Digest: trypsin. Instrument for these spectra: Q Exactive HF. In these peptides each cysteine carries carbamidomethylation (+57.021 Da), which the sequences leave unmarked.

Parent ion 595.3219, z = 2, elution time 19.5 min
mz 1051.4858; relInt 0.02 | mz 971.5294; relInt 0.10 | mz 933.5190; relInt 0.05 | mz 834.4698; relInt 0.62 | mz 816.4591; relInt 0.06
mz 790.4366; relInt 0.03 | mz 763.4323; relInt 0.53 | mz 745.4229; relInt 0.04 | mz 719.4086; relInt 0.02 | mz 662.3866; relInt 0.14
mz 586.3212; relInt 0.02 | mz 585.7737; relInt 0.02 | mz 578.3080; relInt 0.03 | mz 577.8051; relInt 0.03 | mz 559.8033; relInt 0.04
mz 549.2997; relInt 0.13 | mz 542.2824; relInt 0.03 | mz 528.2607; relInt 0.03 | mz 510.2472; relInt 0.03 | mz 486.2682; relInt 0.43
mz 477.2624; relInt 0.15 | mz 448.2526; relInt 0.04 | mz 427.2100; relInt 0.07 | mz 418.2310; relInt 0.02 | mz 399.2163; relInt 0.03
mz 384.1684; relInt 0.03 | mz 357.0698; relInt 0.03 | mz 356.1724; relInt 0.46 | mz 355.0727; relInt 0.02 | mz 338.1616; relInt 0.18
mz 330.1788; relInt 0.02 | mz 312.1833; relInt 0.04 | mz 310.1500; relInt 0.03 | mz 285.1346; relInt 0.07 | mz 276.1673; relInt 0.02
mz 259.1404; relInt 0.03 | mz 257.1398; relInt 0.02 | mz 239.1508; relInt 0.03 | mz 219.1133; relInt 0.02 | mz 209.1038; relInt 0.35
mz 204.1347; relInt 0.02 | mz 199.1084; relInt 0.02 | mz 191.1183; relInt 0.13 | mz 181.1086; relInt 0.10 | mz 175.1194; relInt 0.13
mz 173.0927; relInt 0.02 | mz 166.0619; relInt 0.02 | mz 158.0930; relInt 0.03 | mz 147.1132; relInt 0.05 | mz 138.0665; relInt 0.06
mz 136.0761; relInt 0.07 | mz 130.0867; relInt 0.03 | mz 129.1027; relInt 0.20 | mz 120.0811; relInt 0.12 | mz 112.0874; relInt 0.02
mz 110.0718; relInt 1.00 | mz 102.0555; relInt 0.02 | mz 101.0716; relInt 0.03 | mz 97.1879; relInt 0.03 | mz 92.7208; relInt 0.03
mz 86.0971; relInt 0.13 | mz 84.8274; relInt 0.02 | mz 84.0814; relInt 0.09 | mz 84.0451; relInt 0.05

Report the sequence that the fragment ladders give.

Precursor (2+) at m/z 595.3219: neutral mass 1188.629 Da.

y ions in order from the C-terminus, measured from water plus a proton (19.018):
y1 175.1194: +156.1016 = R
y2 276.1673: +101.0479 = T
y4 448.2526: +172.0853 = tentatively A + T, order unknown
y5 549.2997: +101.0471 = T
y6 662.3866: +113.0869 = L/I
y7 763.4323: +101.0457 = T
y8 834.4698: +71.0375 = A
y9 971.5294: +137.0596 = H
Between the last y ion and the whole peptide (MH+): 218.11 = tentatively A + F, order unknown

Take a proton (1.007) as the start and read the b series from the N-terminus:
b2 219.1133: +218.1060 = tentatively A + F, order unknown
b3 356.1724: +137.0591 = H
b4 427.2100: +71.0376 = A
b5 528.2607: +101.0507 = T

From these steps alone: (218.1060 Da)HATLT(172.0853 Da)TR. I and L are not distinguished.

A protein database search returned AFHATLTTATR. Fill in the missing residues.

AF weighs 218.106, for the gap of 218.1060.
TA weighs 172.085, for the gap of 172.0853.
The whole peptide comes to 1188.625 Da, against 1188.629 measured.

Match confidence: very strong
Ions assigned:
  175.1194 y1
  276.1673 y2
  448.2526 y4
  549.2997 y5
  662.3866 y6
  763.4323 y7
  834.4698 y8
  971.5294 y9
  486.2682 y9^2
  559.8033 y10^2
  219.1133 b2
  356.1724 b3
  427.2100 b4
  528.2607 b5
  158.0930 y1-17
  259.1404 y2-17
  330.1788 y3-17
  745.4229 y7-18
  816.4591 y8-18
  477.2624 y9-18^2
  338.1616 b3-18
  510.2472 b5-18
  191.1183 a2
  399.2163 a4
  586.3212 precursor-18^2
  173.0927 int(AT)
  181.1086 int(HA-28)
  209.1038 int(HA)
  257.1398 int(FH-28)
  285.1346 int(FH)
  310.1500 int(HAT)
  86.0971 immonium L/I
  110.0718 immonium H
  112.0874 immonium R-17
  120.0811 immonium F